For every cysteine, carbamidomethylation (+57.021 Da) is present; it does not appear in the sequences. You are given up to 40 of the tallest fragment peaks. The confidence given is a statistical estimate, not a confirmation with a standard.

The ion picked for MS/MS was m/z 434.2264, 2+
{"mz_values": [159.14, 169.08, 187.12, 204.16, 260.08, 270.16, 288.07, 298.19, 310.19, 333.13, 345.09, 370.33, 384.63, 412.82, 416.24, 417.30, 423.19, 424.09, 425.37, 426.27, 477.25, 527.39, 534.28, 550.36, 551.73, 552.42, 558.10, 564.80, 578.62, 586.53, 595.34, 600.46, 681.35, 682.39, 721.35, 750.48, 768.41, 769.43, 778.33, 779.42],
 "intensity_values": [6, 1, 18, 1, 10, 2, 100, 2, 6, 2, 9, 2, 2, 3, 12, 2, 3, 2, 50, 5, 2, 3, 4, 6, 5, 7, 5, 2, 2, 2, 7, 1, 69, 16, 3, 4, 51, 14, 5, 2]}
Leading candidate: VSEELYK
Conf.: almost certain, 99%
Mods: none
Elemental formula: C39H62N8O14
Precursor mass error: -0.3 ppm
Intensity explained: 80%
Backbone bonds with an ion: 6 of 6
Protein match: DEAD-box ATP-dependent RNA helicase CshA (cshA, P96614)
Position in protein: 87-93
Organism: Bacillus subtilis
Peak identities: 159.14 (a2), 169.08 (b2-H2O), 187.12 (b2), 288.07 (a3), 298.19 (b3-H2O), 310.19 (y2), 384.63 (y6++), 423.19 (y3), 425.37 (prec-H2O++), 534.28 (y4-H2O), 552.42 (y4), 681.35 (y5), 682.39 (y5 isotope), 721.35 (b6), 750.48 (y6-H2O), 768.41 (y6), 769.43 (y6 isotope)

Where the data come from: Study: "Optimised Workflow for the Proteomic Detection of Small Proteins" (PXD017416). The specimen is from Bacillus subtilis subsp. subtilis str. 168. Sample details: strain: 168 trp+; material: cells (intracellular proteins); extract: Lys-C digest; method: LTQ Orbitrap Elite, CID. Peptides were fragmented with CID. Expect fragment mass errors of up to 0.5 m/z.